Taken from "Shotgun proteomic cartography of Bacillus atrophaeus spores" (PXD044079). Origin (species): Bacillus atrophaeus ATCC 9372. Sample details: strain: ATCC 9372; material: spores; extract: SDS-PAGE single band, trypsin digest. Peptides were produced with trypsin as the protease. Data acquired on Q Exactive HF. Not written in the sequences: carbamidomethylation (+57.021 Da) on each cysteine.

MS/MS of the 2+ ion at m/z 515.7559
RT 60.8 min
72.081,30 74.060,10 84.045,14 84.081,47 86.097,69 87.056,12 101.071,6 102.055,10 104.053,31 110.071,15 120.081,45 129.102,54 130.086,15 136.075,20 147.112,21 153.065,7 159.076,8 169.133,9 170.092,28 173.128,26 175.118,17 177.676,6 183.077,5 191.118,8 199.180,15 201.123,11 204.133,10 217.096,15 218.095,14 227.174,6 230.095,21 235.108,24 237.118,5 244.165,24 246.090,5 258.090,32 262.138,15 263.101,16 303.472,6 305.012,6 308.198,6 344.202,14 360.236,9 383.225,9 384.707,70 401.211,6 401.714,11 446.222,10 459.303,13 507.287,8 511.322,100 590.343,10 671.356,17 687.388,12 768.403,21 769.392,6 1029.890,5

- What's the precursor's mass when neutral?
  Using (m/z − 1.00728) × 2, the mass is 1029.497 Da.

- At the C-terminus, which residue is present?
  K, lysine.

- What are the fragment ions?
  y1 +K at 147.112, y2 +G at 204.133, y5 +PPI at 511.322, y6 +C at 671.356, y7 +P at 768.403, y7++ at 384.707, b2 +FD at 263.101, y1-H2O at 129.102, y1-NH3 at 130.086, a2 at 235.108, PPI internal at 308.198, immonium K-NH3 at 84.081, immonium L/I at 86.097, immonium F at 120.081

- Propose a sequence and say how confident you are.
  - FDPCPPIGK (0.99)

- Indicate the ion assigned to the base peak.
  What appears at m/z 511.322 is y5, namely the last 5 residues (PPIGK), charge 1+.

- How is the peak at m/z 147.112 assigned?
  You are looking at y1 at m/z 147.112, which corresponds to the last residue (K), charge 1+.